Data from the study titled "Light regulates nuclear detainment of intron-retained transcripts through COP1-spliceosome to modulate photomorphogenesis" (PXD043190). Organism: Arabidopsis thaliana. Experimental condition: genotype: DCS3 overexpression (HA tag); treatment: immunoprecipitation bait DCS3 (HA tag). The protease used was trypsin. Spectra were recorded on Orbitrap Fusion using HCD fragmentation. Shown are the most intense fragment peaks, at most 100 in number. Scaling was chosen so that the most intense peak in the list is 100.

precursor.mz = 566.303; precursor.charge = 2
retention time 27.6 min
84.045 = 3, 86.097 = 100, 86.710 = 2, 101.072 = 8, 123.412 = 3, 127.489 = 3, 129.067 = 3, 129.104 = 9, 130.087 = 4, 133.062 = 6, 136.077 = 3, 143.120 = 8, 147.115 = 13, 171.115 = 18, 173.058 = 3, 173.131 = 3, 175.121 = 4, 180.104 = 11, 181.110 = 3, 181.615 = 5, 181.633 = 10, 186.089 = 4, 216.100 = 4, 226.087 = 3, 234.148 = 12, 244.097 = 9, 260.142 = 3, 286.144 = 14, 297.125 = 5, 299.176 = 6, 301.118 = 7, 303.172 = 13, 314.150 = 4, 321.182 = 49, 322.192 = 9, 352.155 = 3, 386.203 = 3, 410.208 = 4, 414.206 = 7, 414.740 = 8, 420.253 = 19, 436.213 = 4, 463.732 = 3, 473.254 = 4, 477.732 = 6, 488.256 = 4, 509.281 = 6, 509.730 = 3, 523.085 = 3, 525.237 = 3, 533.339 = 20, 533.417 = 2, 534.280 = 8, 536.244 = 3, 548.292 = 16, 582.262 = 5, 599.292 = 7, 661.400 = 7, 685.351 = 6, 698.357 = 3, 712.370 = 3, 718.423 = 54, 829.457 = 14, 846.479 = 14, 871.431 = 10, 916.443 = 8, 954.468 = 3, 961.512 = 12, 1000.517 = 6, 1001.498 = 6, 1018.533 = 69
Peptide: IGDQGQLVSSK
Estimated confidence: 0.99
PTMs: none
Calculated mass: 1130.5932 Da
Matched intensity: 75%
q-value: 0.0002
What each peak is:
86.097  immonium L/I
1018.533  y10
718.423  y7
321.182  y3
533.339  y5
420.253  y4
171.115  b2
286.144  b3
846.479  y8
829.457  y8-NH3
303.172  y3-H2O
147.115  y1
961.512  y9
234.148  y2
244.097  int(DQ)
129.104  y1-H2O
101.072  immonium Q
143.120  a2
414.740  y8-H2O(2+)
301.118  int(GDQ)
599.292  b6
414.206  b4
661.400  y6
1000.517  y10-H2O
299.176  int(GQL)
1001.498  y10-NH3
582.262  b6-NH3
216.100  int(DQ-CO)
130.087  y1-NH3
186.089  int(QG)
314.150  int(QGQ)
173.058  int(GD)
712.370  b7
84.045  immonium Q-NH3